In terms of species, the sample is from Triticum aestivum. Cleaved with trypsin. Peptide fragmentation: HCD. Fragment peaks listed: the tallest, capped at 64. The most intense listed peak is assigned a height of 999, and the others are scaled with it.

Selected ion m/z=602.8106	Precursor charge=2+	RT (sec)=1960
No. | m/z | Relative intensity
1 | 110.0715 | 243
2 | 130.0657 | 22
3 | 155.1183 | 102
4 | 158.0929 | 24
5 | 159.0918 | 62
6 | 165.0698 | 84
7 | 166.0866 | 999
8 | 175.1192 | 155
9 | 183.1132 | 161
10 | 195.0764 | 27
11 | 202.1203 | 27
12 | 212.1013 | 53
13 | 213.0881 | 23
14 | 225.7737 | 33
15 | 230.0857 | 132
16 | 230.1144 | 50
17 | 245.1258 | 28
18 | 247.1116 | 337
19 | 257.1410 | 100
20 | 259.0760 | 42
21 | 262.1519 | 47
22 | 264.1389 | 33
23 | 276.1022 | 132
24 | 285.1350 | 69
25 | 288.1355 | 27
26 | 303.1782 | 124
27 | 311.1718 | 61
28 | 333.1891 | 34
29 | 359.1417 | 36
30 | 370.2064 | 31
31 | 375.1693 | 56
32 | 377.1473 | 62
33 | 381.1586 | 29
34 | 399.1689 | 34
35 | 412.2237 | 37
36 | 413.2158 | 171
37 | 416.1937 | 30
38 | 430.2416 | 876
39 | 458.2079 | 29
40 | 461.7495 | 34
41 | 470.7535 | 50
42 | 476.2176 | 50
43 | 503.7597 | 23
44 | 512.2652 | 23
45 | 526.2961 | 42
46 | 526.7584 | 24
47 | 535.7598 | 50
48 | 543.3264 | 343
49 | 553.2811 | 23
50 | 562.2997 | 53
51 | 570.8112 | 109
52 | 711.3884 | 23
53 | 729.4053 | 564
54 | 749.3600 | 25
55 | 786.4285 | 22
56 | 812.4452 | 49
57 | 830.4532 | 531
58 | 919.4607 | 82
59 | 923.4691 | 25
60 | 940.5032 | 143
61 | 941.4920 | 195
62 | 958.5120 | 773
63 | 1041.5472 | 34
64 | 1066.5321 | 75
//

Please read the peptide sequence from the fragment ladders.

With a charge of 2+, the precursor at m/z 602.8106 amounts to 1203.607 Da as a neutral molecule.

y ladder (C-terminus first), start = water + proton (19.018):
y1 175.1192: +156.1014 = R
y2 262.1519: +87.0327 = S
y3 333.1891: +71.0372 = A
y4 430.2416: +97.0525 = P
y5 543.3264: +113.0848 = L/I
y6 729.4053: +186.0789 = W
y7 830.4532: +101.0479 = T
y8 958.5120: +128.0588 = Q
Delta (MH+ - last y): 246.10 = perhaps M(+15.99) + V (order unknown)

b-ion ladder, read starting at the N-terminus, from a single proton (1.007):
b2 247.1116: +246.1043 = perhaps M(+15.99) + V (order unknown)
b3 375.1693: +128.0577 = Q
b4 476.2176: +101.0483 = T

Together the steps give (246.1043 Da)QTWLPASR, with each open stretch written as its mass. Read L as L or I.

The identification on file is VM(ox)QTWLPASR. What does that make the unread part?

246.1043 Da is VM(ox), whose residues add up to 246.104.
Total: 1203.607 Da calculated, 1203.607 Da from the precursor.

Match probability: 0.99
Matched peaks:
158.0929,y(1)-NH3
159.0918,imm. W
175.1192,y(1)
183.1132,b(2)-CH4SO
202.1203,internal-QT-CO
212.1013,internal-QT-H2O
230.1144,internal-QT
245.1258,y(2)-NH3
247.1116,b(2)
262.1519,y(2)
276.1022,internal-M(ox)Q
288.1355,internal-TW
311.1718,b(3)-CH4SO
333.1891,y(3)
359.1417,internal-M(ox)QT-H2O
375.1693,b(3)
377.1473,internal-M(ox)QT
413.2158,y(4)-NH3
416.1937,internal-QTW
430.2416,y(4)
458.2079,b(4)-H2O
470.7535,y(8)-H2O^2+
476.2176,b(4)
526.2961,y(5)-NH3
543.3264,y(5)
553.2811,y(9)^2+
570.8112,precursor-CH4SO^2+
711.3884,y(6)-H2O
729.4053,y(6)
812.4452,y(7)-H2O
830.4532,y(7)
940.5032,y(8)-H2O
941.4920,y(8)-NH3
958.5120,y(8)
1041.5472,y(9)-CH4SO